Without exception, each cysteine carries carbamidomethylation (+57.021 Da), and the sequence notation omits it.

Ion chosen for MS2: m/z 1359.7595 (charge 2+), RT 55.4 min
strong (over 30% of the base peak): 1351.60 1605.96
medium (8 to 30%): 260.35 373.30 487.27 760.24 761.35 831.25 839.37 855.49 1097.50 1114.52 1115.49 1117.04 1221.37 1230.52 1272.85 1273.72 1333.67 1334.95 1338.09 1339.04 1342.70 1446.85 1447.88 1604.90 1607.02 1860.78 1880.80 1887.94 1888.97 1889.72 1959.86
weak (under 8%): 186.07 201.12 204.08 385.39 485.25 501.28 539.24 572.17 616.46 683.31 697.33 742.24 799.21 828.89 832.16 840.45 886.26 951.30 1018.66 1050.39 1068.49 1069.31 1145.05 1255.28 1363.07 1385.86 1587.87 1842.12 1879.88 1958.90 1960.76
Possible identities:
- EVANAVVRPLGQVLGTPSVAGSENLLK	secure
Modifications: none
Formula: C119H204N34O38
Calculated monoisotopic mass: 2717.5076 Da
Error: -1.2 ppm
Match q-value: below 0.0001
Species: Homo sapiens
Order not shown by the fragments: E1-A5, P9-V13, G15-T16, P17-V19, G21-S22, L26-K27
Peaks accounted for: a2 at 201.12 | y2 at 260.35 | y3 at 373.30 | b5 at 485.25 | y4 at 487.27 | y5 at 616.46 | b7 at 683.31 | y7-H2O at 742.24 | y7 at 760.24 | y8 at 831.25 | y8 13C at 832.16 | b8 at 839.37 | b8 13C at 840.45 | y20++ at 1018.66 | y11-NH3 at 1097.50 | y11 at 1114.52 | y11 13C at 1115.49 | y13 at 1272.85 | y13 13C at 1273.72 | b13 at 1333.67 | parent-NH3++ at 1351.60 | y14 at 1385.86 | b14 at 1446.85 | b16-NH3 at 1587.87 | b16 at 1604.90 | y19 at 1879.88 | b19 at 1887.94 | b19 13C at 1888.97 | b20 at 1958.90

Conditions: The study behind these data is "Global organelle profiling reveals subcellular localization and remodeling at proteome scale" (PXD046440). The study covers Homo sapiens and Human coronavirus OC43. Experimental condition: strain: HEK293; material: cells. Protein digestion was performed with trypsin. Fragment spectra were generated by HCD and measured on Orbitrap Fusion Lumos. Fragments were measured at unit resolution, so match them within 0.5 m/z.